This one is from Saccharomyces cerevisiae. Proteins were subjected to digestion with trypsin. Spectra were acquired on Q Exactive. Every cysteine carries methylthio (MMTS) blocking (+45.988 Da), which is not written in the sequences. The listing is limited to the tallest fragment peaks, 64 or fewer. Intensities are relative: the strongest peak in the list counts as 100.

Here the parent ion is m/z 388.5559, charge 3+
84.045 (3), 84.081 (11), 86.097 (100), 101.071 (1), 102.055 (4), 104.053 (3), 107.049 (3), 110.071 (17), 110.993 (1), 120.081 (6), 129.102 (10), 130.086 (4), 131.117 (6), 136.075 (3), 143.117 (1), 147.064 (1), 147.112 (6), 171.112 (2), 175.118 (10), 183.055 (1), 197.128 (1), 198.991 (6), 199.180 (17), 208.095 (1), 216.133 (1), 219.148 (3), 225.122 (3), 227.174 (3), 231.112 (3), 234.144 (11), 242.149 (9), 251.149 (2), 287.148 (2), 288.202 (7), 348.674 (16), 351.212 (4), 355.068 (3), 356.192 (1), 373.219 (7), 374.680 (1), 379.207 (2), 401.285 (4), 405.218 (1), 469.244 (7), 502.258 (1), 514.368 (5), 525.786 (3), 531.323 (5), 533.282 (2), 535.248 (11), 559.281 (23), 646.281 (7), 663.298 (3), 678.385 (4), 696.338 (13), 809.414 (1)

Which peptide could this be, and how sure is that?
IIGAIHGEPTR
Est. probability: 0.99

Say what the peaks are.
84.045: E-H2O immonium | 86.097: L/I immonium | 102.055: E immonium | 110.071: H immonium | 143.117: int. IG-CO | 171.112: int. IG | 175.118: y1 | 199.180: a2 | 227.174: b2 | 242.149: int. IGA | 251.149: int. IH | 348.674: y6^2 | 356.192: y3-NH3 | 373.219: y3 | 379.207: int. GAIH | 405.218: y7^2 | 469.244: y9^2 | 502.258: y4 | 525.786: y10^2 | 559.281: y5 | 696.338: y6 | 809.414: y7

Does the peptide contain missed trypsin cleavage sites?
No.